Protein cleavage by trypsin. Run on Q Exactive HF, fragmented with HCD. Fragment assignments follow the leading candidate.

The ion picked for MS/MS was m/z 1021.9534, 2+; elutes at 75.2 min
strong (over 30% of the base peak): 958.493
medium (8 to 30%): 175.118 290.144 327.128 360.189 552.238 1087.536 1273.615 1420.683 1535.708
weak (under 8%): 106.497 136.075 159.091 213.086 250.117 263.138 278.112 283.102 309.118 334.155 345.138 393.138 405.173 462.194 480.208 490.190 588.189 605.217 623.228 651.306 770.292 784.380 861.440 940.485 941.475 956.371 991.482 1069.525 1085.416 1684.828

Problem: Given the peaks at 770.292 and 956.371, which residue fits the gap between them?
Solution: The gap equals 186.079 and corresponds to tryptophan (W), which has a residue mass of 186.079.

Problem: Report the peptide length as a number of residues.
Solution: 16 residues in total.

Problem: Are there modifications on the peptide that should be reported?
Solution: No, there is none to report.

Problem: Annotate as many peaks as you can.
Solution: 175.118 y1 +R, 290.144 y2 +D, 405.173 y3 +D, 552.238 y4 +F, 651.306 y5 +V, 861.440 y7 +PL, 958.493 y8 +P, 1087.536 y9 +E, 1273.615 y10 +W, 1420.683 y11 +F, 1535.708 y12 +D, 345.138 b3 +ETN, 623.228 b5 +YD, 770.292 b6 +F, 956.371 b7 +W, 1085.416 b8 +E, 940.485 y8-18, 941.475 y8-17, 1069.525 y9-18, 213.086 b2-18, 327.128 b3-18, 490.190 b4-18, 605.217 b5-18, 250.117 int NY-28, 278.112 int NY, 334.155 int FW, 393.138 int NYD, 136.075 imm. Y, 159.091 imm. W

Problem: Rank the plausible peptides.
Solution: ETNYDFWEPPLVFDDR, 99%

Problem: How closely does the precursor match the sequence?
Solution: Calc. m/z 1021.9602, error -6.6 ppm.

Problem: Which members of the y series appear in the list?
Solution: y1, y2, y3, y4, y5, y7, y8, y9, y10, y11 and y12.

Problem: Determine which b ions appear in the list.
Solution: b3, b5, b6, b7 and b8.